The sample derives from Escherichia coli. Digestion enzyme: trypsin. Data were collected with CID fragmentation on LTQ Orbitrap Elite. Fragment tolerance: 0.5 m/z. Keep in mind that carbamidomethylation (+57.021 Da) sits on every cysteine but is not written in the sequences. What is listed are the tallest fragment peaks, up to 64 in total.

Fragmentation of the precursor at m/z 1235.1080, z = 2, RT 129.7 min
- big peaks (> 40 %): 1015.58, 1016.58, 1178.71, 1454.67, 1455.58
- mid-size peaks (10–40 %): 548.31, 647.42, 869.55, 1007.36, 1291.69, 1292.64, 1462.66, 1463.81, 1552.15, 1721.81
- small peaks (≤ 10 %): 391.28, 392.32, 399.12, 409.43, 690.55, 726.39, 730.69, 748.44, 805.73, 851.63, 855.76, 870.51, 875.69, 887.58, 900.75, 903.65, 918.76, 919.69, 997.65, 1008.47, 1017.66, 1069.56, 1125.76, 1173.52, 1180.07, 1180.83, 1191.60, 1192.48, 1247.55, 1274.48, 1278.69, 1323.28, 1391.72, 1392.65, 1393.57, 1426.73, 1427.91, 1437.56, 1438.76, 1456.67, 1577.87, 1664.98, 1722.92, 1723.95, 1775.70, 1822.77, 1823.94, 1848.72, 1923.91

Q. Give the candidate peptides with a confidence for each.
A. {"[Gln->pyro-Glu]-QLGHEVTGSDANVYPPMSTLLEK": 0.99}

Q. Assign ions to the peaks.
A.
y6: 690.55
y8: 918.76
y9: 1015.58
y10: 1178.71
y12: 1391.72
y13: 1462.66
y14: 1577.87
y15: 1664.98
y16: 1721.81
y17: 1822.77
b5: 548.31
b6: 647.42
b7: 748.44
b10: 1007.36
b12: 1192.48
b13: 1291.69
b14: 1454.67
y9-H2O: 997.65
b13-NH3: 1274.48
b14-NH3: 1437.56
a4: 391.28
a14: 1426.73
b10 isotope: 1008.47
y9 isotope: 1016.58
b13 isotope: 1292.64
y12 isotope: 1392.65
b14 isotope: 1455.58
y13 isotope: 1463.81
y16 isotope: 1722.92
y17 isotope: 1823.94